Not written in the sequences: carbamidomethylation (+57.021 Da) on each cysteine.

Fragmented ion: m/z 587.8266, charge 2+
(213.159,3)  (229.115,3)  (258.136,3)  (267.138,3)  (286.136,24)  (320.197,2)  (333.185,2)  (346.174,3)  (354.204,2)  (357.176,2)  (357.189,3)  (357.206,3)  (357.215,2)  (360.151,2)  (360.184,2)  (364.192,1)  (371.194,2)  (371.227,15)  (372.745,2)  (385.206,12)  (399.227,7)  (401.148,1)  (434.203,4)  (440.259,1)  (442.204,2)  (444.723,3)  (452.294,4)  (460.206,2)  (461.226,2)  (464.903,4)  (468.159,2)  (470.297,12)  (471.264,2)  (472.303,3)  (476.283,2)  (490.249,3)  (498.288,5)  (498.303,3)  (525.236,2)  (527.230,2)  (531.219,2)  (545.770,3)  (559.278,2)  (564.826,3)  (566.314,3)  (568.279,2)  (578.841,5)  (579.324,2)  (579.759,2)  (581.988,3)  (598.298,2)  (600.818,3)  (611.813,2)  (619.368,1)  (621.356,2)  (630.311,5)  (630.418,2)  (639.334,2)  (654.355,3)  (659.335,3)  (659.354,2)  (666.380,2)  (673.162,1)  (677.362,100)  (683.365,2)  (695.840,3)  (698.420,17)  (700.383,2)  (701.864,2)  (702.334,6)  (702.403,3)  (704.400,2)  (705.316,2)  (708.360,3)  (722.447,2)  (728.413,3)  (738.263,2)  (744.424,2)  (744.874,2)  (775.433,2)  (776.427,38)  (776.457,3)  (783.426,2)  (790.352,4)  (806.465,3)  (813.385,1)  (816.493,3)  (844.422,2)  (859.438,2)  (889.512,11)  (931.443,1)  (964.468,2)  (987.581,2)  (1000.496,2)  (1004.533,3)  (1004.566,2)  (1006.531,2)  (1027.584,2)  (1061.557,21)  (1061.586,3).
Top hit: IGDIVPNFTAK, probability 99%
Calculated monoisotopic mass: 1173.6394 Da; Error: -0.6 ppm; Share of listed intensity explained: 54%; Backbone bonds with an ion: 5 of 10; Residues the ladder does not order: P6-K11
Marked peaks: 213.159 -> IV internal | 286.136 -> b3 | 371.227 -> a4 | 385.206 -> GDIV internal | 399.227 -> b4 | 434.203 -> NFTA internal | 470.297 -> a5 | 498.288 -> b5 | 659.354 -> y6-H2O | 677.362 -> y6 | 776.427 -> y7 | 889.512 -> y8 | 1004.533 -> y9 | 1061.557 -> y10

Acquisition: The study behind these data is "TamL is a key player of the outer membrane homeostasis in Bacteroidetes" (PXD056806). Source species: Flavobacterium johnsoniae. Experimental condition: medium: CYE medium. Proteolysis: trypsin. Source instrument: timsTOF Pro.